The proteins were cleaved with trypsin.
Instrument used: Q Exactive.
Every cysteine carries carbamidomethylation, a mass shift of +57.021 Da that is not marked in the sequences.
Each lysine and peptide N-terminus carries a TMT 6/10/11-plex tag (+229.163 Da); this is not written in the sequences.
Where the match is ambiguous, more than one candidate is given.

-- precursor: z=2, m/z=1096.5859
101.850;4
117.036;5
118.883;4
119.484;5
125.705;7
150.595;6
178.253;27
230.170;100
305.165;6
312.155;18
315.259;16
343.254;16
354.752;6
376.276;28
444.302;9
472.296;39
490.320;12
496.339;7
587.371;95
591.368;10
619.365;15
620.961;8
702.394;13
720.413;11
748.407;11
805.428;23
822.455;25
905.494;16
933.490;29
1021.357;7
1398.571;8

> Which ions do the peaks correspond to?
376.276 [y1] | 490.320 [y2] | 587.371 [y3] | 702.394 [y4] | 343.254 [b1] | 472.296 [b2] | 619.365 [b3] | 748.407 [b4] | 805.428 [b5] | 933.490 [b6] | 315.259 [a1] | 444.302 [a2] | 591.368 [a3] | 720.413 [a4] | 905.494 [a6] | 312.155 [internal PVD] | 230.170 [intact tag]

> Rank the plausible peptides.
IEFEGQPVDFVDPNK
Posterior probability: 0.99
Alternatives: n/a

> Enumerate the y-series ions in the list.
y1, y2, y3 and y4.

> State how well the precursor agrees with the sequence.
Calculated m/z 1096.5856 implies an error of +0.3 ppm.